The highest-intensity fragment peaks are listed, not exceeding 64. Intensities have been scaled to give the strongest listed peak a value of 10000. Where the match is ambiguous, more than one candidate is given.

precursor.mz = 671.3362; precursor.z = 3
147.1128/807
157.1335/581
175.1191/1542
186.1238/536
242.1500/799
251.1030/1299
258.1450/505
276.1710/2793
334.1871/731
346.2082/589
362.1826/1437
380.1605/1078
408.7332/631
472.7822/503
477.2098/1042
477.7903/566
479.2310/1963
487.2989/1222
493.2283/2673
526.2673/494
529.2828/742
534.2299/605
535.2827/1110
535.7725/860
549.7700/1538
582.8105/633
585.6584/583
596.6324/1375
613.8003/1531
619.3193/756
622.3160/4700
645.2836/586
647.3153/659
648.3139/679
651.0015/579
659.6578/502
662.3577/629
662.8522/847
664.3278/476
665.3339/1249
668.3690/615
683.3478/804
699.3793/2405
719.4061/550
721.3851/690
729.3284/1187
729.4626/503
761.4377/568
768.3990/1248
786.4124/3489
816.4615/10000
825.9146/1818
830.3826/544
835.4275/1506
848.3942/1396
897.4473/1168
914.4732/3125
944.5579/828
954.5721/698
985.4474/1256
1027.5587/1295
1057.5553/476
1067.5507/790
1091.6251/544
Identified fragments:
y1 +R	175.1191
y4 +ALQ	487.2989
y6 +PD	699.3793
y7 +S	786.4124
y8 +Q	914.4732
y9 +L	1027.5587
y10 2+ +H	582.8105
y12 2+ +SN	683.3478
y14 2+ +GL	768.3990
y15 2+ +D	825.9146
y16 3+ +H	596.6324
b3 +(pyro)-QLH	362.1826
b4 +D	477.2098
b5 +G	534.2299
b6 +L	647.3153
b8 +SN	848.3942
b9 +H	985.4474
b9 2+	493.2283
b10 2+ +L	549.7700
b11 2+ +Q	613.8003
y8-NH3	897.4473
b8-H2O	830.3826
b12-H2O 2+	648.3139
a3	334.1871
a6	619.3193
precursor-H2O 3+	665.3339
LQ internal	242.1500
GLS internal	258.1450
Top candidate: (pyro)-QLHDGLSNHLQSPDALQR, confident
PTMs: cyclisation to pyroglutamate on the N-terminus
Elemental formula: C85H134N28O29
Precursor mass error: -0.2 ppm
Backbone bonds with an ion: 12 of 17
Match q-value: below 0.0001
Measured neutral mass: 2010.987 Da

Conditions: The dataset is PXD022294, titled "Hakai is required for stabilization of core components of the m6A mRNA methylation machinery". The sample under study is from Drosophila melanogaster. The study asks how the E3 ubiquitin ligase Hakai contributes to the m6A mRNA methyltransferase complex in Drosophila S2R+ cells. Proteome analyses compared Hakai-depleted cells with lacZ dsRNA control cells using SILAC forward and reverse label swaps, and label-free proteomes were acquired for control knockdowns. Sample details: strain: S2R+; material: cells; genotype: control knockdown (lacZ dsRNA). Cleavage enzyme: trypsin. Acquired on Q Exactive Plus with HCD.